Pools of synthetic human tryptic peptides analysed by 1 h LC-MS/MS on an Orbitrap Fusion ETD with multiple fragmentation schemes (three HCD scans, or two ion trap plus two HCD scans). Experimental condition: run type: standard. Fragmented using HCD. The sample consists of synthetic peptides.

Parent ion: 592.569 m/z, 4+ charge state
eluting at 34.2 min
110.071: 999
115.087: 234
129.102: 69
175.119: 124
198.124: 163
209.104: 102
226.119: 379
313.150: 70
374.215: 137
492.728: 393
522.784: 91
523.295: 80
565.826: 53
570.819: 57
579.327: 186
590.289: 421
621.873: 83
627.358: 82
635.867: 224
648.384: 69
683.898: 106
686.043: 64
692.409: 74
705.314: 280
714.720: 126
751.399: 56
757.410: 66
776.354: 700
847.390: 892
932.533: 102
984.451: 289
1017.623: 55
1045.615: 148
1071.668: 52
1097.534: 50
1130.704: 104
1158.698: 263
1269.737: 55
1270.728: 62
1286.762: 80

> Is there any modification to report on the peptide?
No modification to report.

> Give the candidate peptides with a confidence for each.
- PQSGPGPARPVLLLHAADSEAQR	99%

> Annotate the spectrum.
110.071,imm(H)
175.119,y1
198.124,a2
209.104,int. HA
226.119,b2
313.150,b3
374.215,y3
492.728,y9²⁺
522.784,b11²⁺
579.327,b12²⁺
590.289,y5
627.358,b13-NH3²⁺
635.867,b13²⁺
683.898,b14-NH3²⁺
692.409,b14²⁺
705.314,y6
714.720,y21³⁺
757.410,y22³⁺
776.354,y7
847.390,y8
984.451,y9
1097.534,y10
1270.728,b13

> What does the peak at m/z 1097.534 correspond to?
m/z 1097.534: y10, the last 10 residues (LHAADSEAQR), charge 1+.

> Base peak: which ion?
The signal at m/z 110.071 is annotated imm(H): the immonium ion of histidine.

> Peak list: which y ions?
y1, y3, y5, y6, y7, y8, y9, y10, y21 and y22.